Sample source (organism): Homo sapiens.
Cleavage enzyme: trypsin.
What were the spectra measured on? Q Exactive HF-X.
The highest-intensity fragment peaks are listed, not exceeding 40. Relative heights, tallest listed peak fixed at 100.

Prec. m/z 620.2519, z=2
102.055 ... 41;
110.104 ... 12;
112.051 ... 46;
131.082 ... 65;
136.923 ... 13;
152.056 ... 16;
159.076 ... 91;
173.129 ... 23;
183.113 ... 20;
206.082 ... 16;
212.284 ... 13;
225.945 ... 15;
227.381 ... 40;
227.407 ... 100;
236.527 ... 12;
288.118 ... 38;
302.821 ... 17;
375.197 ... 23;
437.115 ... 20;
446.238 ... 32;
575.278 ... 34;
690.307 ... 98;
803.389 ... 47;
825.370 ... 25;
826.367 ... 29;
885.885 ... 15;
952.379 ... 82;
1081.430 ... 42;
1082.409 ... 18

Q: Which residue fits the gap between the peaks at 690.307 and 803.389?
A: A difference of 113.082 is observed; it matches leucine or isoleucine (L/I), residue mass 113.084.

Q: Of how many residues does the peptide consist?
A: It has 11 residues.

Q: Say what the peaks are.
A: 375.197: y3 +AER | 446.238: y4 +A | 575.278: y5 +E | 690.307: y6 +D | 803.389: y7 +I | 952.379: y8 +C(mmts) | 1081.430: y9 +E | 159.076: b2 +SA | 288.118: b3 +E | 437.115: b4 +C(mmts) | 131.082: a2 | 102.055: imm. E

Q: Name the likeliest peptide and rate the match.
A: SAEC(mmts)IDEAAER
Confidence: 0.99

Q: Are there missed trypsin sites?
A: Zero missed sites.

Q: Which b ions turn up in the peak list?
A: b2, b3 and b4.

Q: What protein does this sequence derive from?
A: Xaa-Arg dipeptidase (PM20D2, Q8IYS1), residues 27 to 37.

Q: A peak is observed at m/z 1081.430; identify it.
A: That's y9 at m/z 1081.430, in other words the last 9 residues (ECIDEAAER), charge 1+.